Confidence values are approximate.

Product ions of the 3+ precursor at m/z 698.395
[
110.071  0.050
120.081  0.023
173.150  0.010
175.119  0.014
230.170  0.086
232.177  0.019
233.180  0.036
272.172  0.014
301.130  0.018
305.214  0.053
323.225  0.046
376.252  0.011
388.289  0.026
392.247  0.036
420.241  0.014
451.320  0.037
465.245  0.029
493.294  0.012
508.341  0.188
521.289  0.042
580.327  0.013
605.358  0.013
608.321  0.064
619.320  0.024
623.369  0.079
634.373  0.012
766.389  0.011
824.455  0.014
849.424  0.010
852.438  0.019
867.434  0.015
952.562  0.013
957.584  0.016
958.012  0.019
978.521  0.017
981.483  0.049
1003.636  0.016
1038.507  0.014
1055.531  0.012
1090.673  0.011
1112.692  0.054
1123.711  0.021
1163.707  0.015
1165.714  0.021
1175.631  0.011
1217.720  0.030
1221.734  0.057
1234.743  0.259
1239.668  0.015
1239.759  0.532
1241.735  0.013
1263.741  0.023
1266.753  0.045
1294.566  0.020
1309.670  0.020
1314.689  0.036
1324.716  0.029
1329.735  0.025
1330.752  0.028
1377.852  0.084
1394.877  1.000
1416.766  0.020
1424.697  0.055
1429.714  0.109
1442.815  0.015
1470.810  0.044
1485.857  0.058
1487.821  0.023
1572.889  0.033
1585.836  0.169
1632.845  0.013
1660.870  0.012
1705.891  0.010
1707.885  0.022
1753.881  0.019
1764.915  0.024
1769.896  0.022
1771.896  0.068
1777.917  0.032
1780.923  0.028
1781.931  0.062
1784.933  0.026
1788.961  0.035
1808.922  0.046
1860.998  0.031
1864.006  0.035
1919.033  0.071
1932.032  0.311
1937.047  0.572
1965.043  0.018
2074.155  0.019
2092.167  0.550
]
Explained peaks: {"120.081": "immonium F", "305.214": "intact tag", "392.247": "b1", "451.320": "y1", "493.294": "a2", "508.341": "y2", "521.289": "b2", "580.327": "a3", "605.358": "y3-H2O", "608.321": "b3", "623.369": "y3", "852.438": "b5", "981.483": "b6", "1038.507": "b7", "1112.692": "y5", "1241.735": "y6", "1442.815": "a8", "1470.810": "b8", "1485.857": "y8", "1572.889": "y9", "1585.836": "b9"}
Candidate: [TMTpro]-SESPFEGK[TMTpro]N[Deamidated]GK[TMTpro], confident, 99%
Formula: C74[13C]21H152N16[15N]6O29
Bonds covered: 9 of 10
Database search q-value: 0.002
Source protein: Microtubule-associated protein 1B (Map1b, P15205)
Location: 1418-1428
Species: Rattus norvegicus
Measured neutral mass: 2092.163 Da
Order not fixed by the main ion series: P4-F5

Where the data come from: The biological source of the sample is Rattus norvegicus. Experimental condition: material: hippocampus; time: young adult (8 weeks old at start); tmt mix: ethanol gavage and water gavage rats; fraction: 1. Protease for the digest: trypsin. MS instrument: Q Exactive HF.